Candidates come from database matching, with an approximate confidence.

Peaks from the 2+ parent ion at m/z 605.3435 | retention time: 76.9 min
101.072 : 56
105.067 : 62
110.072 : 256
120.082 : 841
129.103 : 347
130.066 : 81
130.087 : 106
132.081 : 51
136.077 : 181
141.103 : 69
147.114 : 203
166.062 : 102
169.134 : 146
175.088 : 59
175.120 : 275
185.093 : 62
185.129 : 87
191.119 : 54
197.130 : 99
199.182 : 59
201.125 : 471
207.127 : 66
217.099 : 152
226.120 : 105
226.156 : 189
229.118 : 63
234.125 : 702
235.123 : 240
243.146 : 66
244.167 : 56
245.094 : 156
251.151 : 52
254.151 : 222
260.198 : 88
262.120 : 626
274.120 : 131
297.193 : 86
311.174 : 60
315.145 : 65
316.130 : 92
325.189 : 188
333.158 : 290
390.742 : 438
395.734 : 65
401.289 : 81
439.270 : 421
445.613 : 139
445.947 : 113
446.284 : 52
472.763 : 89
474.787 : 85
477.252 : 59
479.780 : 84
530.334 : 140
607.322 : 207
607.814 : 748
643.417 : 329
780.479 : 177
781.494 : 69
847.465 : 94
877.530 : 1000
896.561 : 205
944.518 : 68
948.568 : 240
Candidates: {"NFAPHLEIIR": "99%"}
Modified residues: none | Molecular formula: C56H88N16O14 | Intensity explained: 54% | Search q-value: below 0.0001 | From protein: 1-phosphatidylinositol 4-kinase (STT4, A0A1D8PTE0) | Protein's organism: Candida albicans
Peak labels: imm(H) (110.072); imm(F) (120.082); y1 (175.120); PH-CO internal (207.127); a2 (234.125); PH internal (235.123); b2-NH3 (245.094); HL internal (251.151); b2 (262.120); b3-H2O (315.145); b3-NH3 (316.130); b3 (333.158); y6 2+ (390.742); y3 (401.289); y7 2+ (439.270); y8 2+ (474.787); PHLE internal (477.252); y4 (530.334); y5 (643.417); y6 (780.479); y7 (877.530); y8 (948.568)

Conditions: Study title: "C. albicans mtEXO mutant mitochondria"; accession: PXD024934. Species sampled: Candida albicans. Protein digestion was performed with trypsin. Mass spectrometer: LTQ Orbitrap Elite. Fragmentation method: HCD.